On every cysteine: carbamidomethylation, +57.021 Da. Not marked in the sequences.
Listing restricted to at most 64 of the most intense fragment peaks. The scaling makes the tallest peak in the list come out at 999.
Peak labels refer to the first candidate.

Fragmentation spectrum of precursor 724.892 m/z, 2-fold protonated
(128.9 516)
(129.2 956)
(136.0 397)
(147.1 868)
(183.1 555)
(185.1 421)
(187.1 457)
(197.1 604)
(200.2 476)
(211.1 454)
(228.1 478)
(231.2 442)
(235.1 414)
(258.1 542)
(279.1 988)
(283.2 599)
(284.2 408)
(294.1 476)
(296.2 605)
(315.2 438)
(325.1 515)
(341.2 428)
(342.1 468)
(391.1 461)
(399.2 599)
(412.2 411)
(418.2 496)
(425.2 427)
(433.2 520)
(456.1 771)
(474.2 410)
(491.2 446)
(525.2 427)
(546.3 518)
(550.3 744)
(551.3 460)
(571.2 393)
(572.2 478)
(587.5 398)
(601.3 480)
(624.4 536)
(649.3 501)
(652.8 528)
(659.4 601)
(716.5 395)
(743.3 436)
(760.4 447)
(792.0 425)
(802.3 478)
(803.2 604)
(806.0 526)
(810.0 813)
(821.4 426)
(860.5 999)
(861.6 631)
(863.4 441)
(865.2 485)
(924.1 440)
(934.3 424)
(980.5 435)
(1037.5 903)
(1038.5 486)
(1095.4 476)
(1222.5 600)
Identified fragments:
- 147.1: y1
- 601.3: y5
- 228.1: b2
- 456.1: b4
- 571.2: b5
- 200.2: a2
- 136.0: imm Y
Peptide call: KVEVDNYNLNLK (fairly confident)
Chemical formula: C64H105N17O21
Theoretical neutral mass: 1447.7671 Da
Intensity explained: 11%
Cleavages seen: 5 of 11
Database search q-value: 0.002
Source protein: Sulfatase-modifying factor enzyme domain-containing protein (Tery_0090, Q11A78)
Neutral mass: 1447.769 Da
Order not shown by the fragments: K1-V2, E3-V4, N6-Y7, N8-L11

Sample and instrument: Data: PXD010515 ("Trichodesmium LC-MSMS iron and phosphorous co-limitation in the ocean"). Taxon: Trichodesmium erythraeum IMS101. The sample: strain: IMS101. The proteins underwent trypsin digestion. The measurements were made on Orbitrap Fusion. Fragment m/z values are accurate only to about 0.5.